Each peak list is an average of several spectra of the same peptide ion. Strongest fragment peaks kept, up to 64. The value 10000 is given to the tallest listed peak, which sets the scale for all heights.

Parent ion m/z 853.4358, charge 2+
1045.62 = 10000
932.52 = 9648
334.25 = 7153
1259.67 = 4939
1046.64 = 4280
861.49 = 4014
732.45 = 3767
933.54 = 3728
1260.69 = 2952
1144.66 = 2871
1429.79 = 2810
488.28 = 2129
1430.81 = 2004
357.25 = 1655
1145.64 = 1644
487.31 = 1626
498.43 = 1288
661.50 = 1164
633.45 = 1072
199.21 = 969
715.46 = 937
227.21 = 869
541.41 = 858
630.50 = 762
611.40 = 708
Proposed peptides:
- LYGLDVLAENIQDDK, confident
Theoretical neutral mass: 1704.8570 Da
Residues the ladder does not order: L1-Y2, N10-K15
Explained peaks:
334.25 b_3+
487.31 y_4-H2O+
488.28 y_4-NH3+
630.50 y_11++
633.45 a_6+
661.50 b_6+
715.46 y_6-NH3+ or y_13++
732.45 y_6+
861.49 y_7+
932.52 y_8+
933.54 y_8+ iso1
1045.62 y_9+
1046.64 y_9+ iso1
1144.66 y_10+
1145.64 y_10+ iso1
1259.67 y_11+
1260.69 y_11+ iso1
1429.79 y_13+
1430.81 y_13+ iso1

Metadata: The sample material stems from Zea mays. Tandem mass spectra were obtained by HCD. The fragment scans are low resolution (about ±0.5 m/z).